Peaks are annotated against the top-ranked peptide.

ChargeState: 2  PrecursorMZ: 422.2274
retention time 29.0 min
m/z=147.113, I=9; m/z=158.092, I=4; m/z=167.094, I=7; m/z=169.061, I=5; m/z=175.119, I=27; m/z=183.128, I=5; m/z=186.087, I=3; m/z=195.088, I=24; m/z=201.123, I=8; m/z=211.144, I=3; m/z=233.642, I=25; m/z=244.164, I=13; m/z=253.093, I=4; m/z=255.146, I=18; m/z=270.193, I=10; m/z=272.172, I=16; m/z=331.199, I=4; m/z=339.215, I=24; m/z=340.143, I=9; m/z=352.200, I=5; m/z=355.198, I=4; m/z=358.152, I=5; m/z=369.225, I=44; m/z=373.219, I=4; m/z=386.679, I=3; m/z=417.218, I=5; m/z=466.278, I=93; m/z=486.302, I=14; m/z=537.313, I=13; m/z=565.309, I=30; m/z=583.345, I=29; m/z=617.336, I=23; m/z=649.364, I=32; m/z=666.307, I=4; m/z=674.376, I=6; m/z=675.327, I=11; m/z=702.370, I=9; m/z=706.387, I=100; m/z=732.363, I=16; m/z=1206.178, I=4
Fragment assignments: y1-NH3 at 158.092, a2 at 167.094, y1 at 175.119, b2 at 195.088, y2-NH3 at 255.146, y2 at 272.172, b3-H2O at 340.143, b3 at 358.152, y3 at 373.219, y4 at 486.302, y5 at 649.364, y6 at 706.387
Possible sequences:
#1 HGYITPR: 0.99
Formula: C38H58N12O10 | Precursor mass error: +0.4 ppm | Share of listed intensity explained: 39% | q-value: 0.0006 | Residues the ladder does not order: none

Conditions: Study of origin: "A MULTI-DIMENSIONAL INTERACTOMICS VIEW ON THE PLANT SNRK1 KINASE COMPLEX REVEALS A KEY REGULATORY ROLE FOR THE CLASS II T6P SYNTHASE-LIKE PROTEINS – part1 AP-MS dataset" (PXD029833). The sample was sourced from Arabidopsis thaliana. Digestion enzyme: trypsin.